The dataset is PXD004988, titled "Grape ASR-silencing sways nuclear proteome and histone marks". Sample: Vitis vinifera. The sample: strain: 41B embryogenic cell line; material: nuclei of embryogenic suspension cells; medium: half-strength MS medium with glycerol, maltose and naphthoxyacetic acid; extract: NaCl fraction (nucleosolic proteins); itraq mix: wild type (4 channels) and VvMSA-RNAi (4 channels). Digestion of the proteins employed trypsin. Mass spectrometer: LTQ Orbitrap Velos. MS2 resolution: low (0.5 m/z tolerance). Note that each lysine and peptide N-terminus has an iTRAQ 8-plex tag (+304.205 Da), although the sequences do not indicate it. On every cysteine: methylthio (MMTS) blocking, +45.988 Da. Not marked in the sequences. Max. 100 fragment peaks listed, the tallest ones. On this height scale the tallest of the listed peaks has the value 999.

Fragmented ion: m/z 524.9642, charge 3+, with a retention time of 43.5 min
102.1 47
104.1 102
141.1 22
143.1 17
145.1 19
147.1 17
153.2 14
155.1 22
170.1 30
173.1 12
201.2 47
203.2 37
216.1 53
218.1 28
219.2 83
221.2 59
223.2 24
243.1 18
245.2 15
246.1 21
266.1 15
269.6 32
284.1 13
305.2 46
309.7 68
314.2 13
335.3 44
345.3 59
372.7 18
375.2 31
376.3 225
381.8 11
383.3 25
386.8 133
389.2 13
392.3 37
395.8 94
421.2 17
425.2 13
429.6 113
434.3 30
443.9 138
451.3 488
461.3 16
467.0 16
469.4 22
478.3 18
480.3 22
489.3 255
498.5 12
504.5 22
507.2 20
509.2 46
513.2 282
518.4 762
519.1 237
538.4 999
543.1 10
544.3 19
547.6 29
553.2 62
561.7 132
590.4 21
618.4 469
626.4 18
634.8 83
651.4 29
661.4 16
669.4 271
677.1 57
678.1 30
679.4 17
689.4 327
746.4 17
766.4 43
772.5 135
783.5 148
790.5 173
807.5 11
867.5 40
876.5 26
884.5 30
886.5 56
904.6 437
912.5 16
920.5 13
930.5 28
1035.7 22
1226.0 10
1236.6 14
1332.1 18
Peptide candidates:
  ALEATNMSK (prob. 99%)
Chemical formula: C53[13C]14H117N17[15N]2O21S | Calculated mass: 1571.8803 Da | Matched intensity: 76% | Bonds covered: 8 of 8
Interpreted peaks:
y1 451.3
y2 538.4
y2++ 269.6
y3 669.4
y3++ 335.3
y4 783.5
y4++ 392.3
y5 884.5
b1 376.3
b2 489.3
b3 618.4
b4 689.4
b4++ 345.3
b5 790.5
b5++ 395.8
b6 904.6
b7 1035.7
b7++ 518.4
b8++ 561.7
y3-H2O 651.4
y4-NH3 766.4
y4-H2O++ 383.3
y5-NH3 867.5
y6-H2O++ 469.4
b5-H2O 772.5
b5-H2O++ 386.8
b6-H2O 886.5
b6-H2O++ 443.9
b7-H2O++ 509.2
parent-H2O+++ 519.1
imm(M) 104.1